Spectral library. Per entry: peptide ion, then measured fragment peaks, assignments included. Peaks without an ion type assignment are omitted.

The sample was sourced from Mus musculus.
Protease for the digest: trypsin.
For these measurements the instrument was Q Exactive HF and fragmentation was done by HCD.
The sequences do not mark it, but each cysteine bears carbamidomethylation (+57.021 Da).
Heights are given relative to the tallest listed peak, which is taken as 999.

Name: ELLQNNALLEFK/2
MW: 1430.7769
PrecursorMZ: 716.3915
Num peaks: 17
120.08 999 immonium F
129.10 694 y1-H2O+
130.09 257 y1-NH3+
147.11 412 y1+
215.14 875 a2+
225.12 140 b2-H2O+
243.13 366 b2+
276.17 47 y2-H2O+
294.18 290 y2+
300.13 60 internal NNA
405.21 144 y3-H2O+
423.23 84 y3+
536.30 134 y4+
948.50 211 y8+
1059.55 134 y9-NH3+
1076.57 113 y9+
1171.63 63 y10-H2O+
Probability: 99%

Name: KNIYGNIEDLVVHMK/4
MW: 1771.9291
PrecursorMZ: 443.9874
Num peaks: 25
129.10 320 y1-H2O+
130.09 119 y1-NH3+
136.08 999 immonium Y
147.11 193 y1+
208.11 79 y3++
226.12 110 b2-NH3+
243.15 106 b2+
278.15 290 y2+
328.18 61 internal DLV
336.20 268 internal VVH
338.22 153 b3-H2O+
339.20 122 b3-NH3+
340.15 79 internal IED-H2O
356.23 389 b3+
358.16 73 internal IED
368.17 163 internal VHM
415.21 455 y3+
514.28 489 y4+
519.29 135 b4+
576.31 107 b5+
613.35 388 y5+
673.33 179 b6-NH3+
690.35 145 b6+
726.43 110 y6+
841.46 107 y7+
Probability: 99%